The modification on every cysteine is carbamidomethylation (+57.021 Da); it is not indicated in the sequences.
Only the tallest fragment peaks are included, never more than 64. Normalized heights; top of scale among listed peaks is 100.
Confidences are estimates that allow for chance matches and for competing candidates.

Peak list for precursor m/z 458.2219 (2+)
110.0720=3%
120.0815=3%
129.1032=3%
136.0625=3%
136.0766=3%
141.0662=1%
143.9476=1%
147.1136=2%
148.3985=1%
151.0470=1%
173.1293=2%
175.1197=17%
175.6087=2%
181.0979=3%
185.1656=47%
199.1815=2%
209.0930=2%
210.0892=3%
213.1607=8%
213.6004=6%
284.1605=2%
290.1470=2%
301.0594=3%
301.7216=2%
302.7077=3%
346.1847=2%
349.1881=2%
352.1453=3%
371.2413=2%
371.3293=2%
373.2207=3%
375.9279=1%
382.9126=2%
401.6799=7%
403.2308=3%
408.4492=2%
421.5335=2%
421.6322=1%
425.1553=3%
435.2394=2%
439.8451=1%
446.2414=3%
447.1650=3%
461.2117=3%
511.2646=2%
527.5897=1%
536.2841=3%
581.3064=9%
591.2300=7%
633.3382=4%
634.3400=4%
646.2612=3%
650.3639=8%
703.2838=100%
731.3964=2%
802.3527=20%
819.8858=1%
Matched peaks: 175.12 y1, 290.15 y2, 403.23 y3, 646.26 y4, 703.28 y5, 352.15 y5^2, 802.35 y6, 401.68 y6^2, 213.16 b2, 185.17 a2, 301.06 int(GY(ph)), 136.08 Y immonium
Shortlist:
#1 LVGY(ph)LDR (confident, 99%)
Formula: C38H63N10O14P
Calculated mass: 914.4263 Da
Share of listed intensity explained: 64%
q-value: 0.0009
Protein: Prosaposin (PSAP, P07602)
Taxon: Homo sapiens
Order not shown by the fragments: none

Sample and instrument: The sample was obtained from Homo sapiens. Conditions of this sample: material: brain tissue, perirhinal cortex; clinical group: Alzheimer's disease (Braak stage III-IV); extract: Fe(III)-IMAC phosphopeptide enrichment. Proteins were cut into peptides with trypsin. The fragmentation method was HCD, and the measurements were made on Q Exactive HF.